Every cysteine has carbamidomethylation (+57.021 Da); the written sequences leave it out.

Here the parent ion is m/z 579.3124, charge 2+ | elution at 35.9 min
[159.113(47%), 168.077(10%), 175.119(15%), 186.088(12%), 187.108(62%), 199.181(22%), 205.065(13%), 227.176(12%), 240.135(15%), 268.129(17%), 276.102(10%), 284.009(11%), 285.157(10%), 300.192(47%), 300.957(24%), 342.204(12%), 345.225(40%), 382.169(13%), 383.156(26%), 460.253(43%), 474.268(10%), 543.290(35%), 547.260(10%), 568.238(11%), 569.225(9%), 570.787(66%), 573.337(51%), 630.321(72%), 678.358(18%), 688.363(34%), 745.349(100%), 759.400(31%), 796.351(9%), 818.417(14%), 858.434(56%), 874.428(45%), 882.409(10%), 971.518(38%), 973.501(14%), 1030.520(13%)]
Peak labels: 175.119 is y1 +R, 543.290 is y5, 630.321 is y6 +S, 745.349 is y7 +D, 858.434 is y8 +L, 971.518 is y9 +L, 187.108 is b2 +SV, 300.192 is b3 +L, 159.113 is a2, 199.181 is int. LL-CO, 227.176 is int. LL, 342.204 is int. LLD
Top candidate: SVLLDSPSSPR
Confidence in the match: 99%
Modifications: none; Elemental formula: C49H84N14O18; Mass error: +1.2 ppm; Cleavages seen: 6 of 10; Organism: Homo sapiens; Precursor neutral mass: 1156.610 Da

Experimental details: The origin of the sample is Homo sapiens. Peptide fragmentation: HCD.